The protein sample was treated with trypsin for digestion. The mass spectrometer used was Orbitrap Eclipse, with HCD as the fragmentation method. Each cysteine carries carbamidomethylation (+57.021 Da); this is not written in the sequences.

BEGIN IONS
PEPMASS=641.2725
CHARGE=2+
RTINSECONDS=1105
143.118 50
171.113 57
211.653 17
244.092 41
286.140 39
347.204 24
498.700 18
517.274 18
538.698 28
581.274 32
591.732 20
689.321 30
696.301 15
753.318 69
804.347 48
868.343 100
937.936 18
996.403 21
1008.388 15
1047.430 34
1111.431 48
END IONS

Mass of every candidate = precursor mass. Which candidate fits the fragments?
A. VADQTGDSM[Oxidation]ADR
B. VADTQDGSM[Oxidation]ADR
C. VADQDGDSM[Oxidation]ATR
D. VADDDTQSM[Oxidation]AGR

VADQDGDSM[Oxidation]ATR, choice C. Compare the matched b and y ions: 7 for A, 6 for B, 11 for C and 6 for D.

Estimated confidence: 0.99
Annotation: y8 (868.343), y7 (753.318), b2 (171.113), a2 (143.118), y10 (1111.431), y8-64 (804.347), int(DQ) (244.092), b3 (286.140), y10-64 (1047.430), y5 (581.274), y7-64 (689.321), y3 (347.204), y9 (996.403), y11(2+) (591.732), y9(2+) (498.700), y5-64 (517.274), y6 (696.301)